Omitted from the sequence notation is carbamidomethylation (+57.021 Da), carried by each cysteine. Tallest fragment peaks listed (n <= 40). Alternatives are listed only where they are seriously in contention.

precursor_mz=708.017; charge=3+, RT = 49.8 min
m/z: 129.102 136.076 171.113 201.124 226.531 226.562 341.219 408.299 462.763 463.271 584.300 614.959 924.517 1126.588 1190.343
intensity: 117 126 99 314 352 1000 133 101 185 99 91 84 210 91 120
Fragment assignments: 341.219 y3 +PPK, 171.113 y3++, 924.517 y9, 462.763 y9++, 1126.588 y11 +SD, 129.102 y1-H2O, 201.124 a2, 136.076 Y immonium
Call: EVQDTFYLSDPAESKAPPK
Conf.: uncertain, 60%
Lower-ranked matches: other, uncertain, 40%

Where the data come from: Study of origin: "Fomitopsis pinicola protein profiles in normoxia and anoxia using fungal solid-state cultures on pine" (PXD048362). The sample was obtained from Fomitopsis pinicola. Digested with trypsin. MS instrument: Orbitrap Exploris 480.